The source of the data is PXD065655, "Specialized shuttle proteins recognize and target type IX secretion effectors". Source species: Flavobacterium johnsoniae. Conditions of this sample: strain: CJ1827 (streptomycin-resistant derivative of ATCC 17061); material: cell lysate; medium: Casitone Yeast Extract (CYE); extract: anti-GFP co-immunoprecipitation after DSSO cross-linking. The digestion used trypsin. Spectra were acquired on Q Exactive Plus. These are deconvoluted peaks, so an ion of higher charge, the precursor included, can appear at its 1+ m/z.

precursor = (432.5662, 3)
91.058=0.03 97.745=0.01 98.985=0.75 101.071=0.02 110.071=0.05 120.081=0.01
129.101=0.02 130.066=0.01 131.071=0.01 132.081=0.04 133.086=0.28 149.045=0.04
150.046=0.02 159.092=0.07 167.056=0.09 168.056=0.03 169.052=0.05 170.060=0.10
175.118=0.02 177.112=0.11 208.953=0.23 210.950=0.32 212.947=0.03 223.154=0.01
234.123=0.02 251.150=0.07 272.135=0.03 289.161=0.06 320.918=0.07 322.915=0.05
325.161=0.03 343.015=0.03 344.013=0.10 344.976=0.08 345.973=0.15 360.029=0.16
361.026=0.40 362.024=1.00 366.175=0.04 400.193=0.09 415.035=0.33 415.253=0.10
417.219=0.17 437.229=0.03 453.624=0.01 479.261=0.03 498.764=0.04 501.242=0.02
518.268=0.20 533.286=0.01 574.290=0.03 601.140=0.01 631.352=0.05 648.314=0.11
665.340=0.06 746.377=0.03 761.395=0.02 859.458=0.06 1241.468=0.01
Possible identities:
1. WLHLDITQNR (99%)
Modifications: none
Molecular formula: C58H90N18O16
Calculated mass: 1294.6782 Da
Error: -1.1 ppm
Bonds covered: 8 of 9
Species: Flavobacterium johnsoniae
Neutral mass: 1294.677 Da
Matched peaks: 518.268 = y4+ | 417.219 = y3+ | 400.193 = y3-NH3+ | 159.092 = imm W | 289.161 = y2+ | 859.458 = y7+ | 665.340 = b5+ | 631.352 = y5+ | 110.071 = imm H | 498.764 = y8++ | 272.135 = y2-NH3+ | 437.229 = b3+ | 746.377 = y6+ | 101.071 = imm Q | 175.118 = y1+ | 501.242 = y4-NH3+